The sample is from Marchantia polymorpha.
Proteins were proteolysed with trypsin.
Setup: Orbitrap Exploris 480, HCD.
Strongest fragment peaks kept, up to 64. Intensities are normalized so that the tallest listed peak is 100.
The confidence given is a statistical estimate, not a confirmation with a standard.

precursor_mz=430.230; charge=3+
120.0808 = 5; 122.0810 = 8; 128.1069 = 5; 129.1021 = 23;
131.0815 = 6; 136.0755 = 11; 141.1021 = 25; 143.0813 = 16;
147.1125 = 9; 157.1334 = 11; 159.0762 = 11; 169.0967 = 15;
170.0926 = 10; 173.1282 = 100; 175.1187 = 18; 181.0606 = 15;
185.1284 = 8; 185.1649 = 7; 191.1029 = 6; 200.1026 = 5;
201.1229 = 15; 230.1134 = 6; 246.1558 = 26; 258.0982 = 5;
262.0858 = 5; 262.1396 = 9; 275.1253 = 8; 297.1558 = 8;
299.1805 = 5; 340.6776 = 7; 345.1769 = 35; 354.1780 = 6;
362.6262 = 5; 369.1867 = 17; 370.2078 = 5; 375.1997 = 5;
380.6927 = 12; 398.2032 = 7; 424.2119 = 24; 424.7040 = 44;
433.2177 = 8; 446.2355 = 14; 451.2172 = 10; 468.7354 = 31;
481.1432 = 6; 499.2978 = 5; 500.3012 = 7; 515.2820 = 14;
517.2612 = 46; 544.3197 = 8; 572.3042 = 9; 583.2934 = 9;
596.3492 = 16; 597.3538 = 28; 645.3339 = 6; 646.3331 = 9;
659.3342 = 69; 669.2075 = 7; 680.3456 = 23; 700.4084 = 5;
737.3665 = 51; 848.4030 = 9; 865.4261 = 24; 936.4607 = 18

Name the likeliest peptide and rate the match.
AAIPAQGPHAEAR, probability 99%

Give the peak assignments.
y1	175.1187
y2	246.1558
y3	375.1997
y4	446.2355
y5	583.2934
y6	680.3456
y6++	340.6776
y7	737.3665
y7++	369.1867
y8	865.4261
y8++	433.2177
y9	936.4607
y9++	468.7354
y10++	517.2612
y10+++	345.1769
b2	143.0813
y8-NH3	848.4030
y8-H2O++	424.2119
y8-NH3++	424.7040
internal PAQ	297.1558
internal PAQG	354.1780